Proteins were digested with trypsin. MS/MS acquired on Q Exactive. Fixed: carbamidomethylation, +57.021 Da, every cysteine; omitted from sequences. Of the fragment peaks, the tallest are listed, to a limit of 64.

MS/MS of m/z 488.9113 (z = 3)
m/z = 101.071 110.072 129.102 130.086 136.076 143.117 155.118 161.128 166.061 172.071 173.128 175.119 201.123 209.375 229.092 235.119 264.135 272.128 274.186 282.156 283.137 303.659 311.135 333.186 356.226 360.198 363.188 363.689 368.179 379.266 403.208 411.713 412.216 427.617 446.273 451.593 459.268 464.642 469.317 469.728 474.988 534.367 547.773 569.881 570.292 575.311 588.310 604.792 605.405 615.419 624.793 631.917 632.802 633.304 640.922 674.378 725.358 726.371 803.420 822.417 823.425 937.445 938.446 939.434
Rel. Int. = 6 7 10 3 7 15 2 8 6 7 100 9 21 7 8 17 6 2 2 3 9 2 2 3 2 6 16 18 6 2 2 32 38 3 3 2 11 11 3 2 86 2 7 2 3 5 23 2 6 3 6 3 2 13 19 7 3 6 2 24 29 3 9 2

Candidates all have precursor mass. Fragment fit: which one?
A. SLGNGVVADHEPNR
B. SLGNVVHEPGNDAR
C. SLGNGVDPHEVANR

C.

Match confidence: 0.99
Interpreted peaks:
110.072,imm(H)
173.128,a2
175.119,y1
201.123,b2
229.092,internal GNG
360.198,y3
363.188,y6(2+)
411.713,y7(2+)
459.268,y4
570.292,y5-H2O
588.310,y5
632.802,y12(2+)
725.358,y6
822.417,y7
937.445,y8